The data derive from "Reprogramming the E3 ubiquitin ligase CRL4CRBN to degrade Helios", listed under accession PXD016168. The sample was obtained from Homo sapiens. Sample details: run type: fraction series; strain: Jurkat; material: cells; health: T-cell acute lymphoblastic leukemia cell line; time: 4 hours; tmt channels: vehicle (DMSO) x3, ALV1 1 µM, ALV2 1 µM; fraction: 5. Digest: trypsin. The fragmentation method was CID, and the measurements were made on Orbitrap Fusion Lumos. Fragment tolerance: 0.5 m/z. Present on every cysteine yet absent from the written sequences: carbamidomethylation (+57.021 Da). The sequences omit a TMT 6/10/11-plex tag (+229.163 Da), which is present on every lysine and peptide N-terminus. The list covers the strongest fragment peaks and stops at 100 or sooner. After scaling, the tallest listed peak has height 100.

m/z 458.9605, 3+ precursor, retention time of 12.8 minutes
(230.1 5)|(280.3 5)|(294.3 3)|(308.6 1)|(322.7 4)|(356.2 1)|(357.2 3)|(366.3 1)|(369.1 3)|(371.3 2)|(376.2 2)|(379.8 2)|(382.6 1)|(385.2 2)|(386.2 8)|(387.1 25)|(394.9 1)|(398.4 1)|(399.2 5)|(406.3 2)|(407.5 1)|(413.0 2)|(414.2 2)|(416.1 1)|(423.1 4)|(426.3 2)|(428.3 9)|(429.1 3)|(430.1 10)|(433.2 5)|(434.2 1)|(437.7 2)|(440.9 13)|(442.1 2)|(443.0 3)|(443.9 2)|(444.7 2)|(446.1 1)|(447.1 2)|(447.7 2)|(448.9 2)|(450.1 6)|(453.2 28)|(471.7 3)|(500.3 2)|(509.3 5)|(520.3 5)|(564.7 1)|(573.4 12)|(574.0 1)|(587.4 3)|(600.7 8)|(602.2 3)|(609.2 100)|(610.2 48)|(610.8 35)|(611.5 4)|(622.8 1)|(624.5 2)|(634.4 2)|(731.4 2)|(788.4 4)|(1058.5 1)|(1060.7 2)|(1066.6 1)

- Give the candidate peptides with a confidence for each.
  KGPNSGK [confident, 99%]

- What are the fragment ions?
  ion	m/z
y2	433.2
y3	520.3
y6	788.4
b1	587.4
b1^2+	294.3
b2^2+	322.7
b4^2+	428.3
b5^2+	471.7
y6-17^2+ or y6-18^2+	386.2
parent-18^3+	453.2
y2 M+1	434.2

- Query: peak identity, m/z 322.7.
  That's b2^2+ at m/z 322.7, in other words the first 2 residues (KG), charge 2+.